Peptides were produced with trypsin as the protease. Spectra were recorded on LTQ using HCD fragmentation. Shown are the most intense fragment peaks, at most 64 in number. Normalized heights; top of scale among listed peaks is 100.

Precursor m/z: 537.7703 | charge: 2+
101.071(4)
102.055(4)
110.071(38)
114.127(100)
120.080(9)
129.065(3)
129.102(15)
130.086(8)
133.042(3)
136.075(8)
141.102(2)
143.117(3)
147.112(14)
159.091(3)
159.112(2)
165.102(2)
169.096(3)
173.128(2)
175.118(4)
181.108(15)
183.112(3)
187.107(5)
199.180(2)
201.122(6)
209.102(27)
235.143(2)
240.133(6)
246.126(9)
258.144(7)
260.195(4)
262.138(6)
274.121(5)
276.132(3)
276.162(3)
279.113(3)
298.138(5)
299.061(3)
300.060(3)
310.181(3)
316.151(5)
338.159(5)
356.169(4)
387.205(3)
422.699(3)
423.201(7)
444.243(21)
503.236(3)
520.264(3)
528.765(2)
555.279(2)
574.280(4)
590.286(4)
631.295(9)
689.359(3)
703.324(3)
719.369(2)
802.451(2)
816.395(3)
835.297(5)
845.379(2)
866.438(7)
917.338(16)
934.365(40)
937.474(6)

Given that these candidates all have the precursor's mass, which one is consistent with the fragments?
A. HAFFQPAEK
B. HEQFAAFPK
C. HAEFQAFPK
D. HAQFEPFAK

Best fit: A
The number of matched b and y ions is 10 for A, 2 for B, 4 for C and 4 for D.

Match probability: 99%
Peak identities:
- 101.07: immonium Q
- 102.06: immonium E
- 110.07: immonium H
- 120.08: immonium F
- 129.10: y1-H2O
- 130.09: y1-NH3
- 147.11: y1
- 181.11: a2
- 209.10: b2
- 258.14: y2-H2O
- 298.14: internal PAE
- 316.15: b5²⁺
- 338.16: b3-H2O
- 356.17: b3
- 423.20: internal FFQ
- 444.24: y4
- 503.24: b4
- 528.77: parent-H2O²⁺
- 555.28: y5-NH3
- 631.30: b5
- 719.37: y6
- 866.44: y7
- 937.47: y8